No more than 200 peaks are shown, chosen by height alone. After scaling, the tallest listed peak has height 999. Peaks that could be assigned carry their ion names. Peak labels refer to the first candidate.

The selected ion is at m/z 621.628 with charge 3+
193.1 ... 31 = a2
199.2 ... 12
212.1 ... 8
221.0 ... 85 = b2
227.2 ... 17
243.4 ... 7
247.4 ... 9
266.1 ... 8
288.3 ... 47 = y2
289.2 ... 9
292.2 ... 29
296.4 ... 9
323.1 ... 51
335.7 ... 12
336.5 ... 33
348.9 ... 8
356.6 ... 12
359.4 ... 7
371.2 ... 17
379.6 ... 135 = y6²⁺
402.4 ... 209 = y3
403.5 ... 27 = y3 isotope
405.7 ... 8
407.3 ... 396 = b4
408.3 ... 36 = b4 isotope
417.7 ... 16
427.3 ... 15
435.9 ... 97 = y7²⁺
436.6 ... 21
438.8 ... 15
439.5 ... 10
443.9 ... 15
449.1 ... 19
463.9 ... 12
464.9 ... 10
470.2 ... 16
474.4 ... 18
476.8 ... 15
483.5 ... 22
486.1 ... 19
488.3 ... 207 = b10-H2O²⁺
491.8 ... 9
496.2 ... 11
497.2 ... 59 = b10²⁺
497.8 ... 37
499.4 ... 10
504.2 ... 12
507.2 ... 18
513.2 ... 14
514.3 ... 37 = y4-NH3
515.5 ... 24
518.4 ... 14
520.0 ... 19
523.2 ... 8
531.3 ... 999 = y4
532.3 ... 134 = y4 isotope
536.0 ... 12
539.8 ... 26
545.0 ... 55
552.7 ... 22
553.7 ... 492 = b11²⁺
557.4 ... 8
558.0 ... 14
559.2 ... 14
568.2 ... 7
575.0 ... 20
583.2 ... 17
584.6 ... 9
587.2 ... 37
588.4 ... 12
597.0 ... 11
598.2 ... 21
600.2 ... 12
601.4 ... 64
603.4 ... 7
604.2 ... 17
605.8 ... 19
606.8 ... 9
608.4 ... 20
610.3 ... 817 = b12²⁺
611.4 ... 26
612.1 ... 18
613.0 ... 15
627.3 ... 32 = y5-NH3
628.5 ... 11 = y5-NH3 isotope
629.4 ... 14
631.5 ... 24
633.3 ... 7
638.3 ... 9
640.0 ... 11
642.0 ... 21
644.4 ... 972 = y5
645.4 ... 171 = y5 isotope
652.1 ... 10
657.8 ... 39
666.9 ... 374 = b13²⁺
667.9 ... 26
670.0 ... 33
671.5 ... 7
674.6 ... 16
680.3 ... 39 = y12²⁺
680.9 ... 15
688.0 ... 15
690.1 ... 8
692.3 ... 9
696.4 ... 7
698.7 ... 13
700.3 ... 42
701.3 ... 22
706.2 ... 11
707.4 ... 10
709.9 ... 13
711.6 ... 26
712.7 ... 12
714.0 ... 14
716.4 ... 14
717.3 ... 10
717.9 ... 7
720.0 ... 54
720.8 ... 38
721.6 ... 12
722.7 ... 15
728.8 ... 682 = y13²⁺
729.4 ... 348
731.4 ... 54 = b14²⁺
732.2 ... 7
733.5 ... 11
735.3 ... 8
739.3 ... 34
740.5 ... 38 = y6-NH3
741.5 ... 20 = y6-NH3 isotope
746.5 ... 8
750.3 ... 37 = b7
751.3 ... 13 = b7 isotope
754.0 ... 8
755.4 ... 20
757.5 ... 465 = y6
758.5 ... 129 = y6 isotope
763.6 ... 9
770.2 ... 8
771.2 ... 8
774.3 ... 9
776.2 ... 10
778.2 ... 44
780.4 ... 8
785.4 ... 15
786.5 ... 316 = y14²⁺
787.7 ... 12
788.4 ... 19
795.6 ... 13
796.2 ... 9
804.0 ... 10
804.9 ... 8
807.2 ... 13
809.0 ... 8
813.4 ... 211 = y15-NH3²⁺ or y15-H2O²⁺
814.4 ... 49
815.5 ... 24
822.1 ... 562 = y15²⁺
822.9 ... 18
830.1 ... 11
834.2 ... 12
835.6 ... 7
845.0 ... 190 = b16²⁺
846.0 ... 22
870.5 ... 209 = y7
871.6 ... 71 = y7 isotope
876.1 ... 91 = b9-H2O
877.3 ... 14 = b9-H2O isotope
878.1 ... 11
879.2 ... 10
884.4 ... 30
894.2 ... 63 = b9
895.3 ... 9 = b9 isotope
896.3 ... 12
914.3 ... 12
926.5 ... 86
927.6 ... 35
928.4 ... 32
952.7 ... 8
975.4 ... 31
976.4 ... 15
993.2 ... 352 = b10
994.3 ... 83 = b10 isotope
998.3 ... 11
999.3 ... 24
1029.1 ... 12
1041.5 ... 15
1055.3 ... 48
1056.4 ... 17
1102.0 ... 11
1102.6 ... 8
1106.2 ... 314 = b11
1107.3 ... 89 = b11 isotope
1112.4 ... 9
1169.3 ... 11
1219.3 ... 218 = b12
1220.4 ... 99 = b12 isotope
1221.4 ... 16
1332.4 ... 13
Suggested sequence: AC[Methylthio]ADPPC[Methylthio]GSVILLENLR, 99%
Calculated monoisotopic mass: 1861.8559 Da; Matched intensity: 76%; Backbone bonds with an ion: 13 of 16; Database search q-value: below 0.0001; Protein: Phosphoglycerate kinase (BEMITA_LOCUS3246, A0A7S5HFZ0); Precursor neutral mass: 1861.862 Da

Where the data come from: Sample: Bemisia tabaci. Conditions of this sample: material: whole adult insects; medium: cotton seedlings. Proteins were subjected to digestion with trypsin. Note that the instrument was LTQ Orbitrap Velos. Fragment tolerance: 0.5 m/z.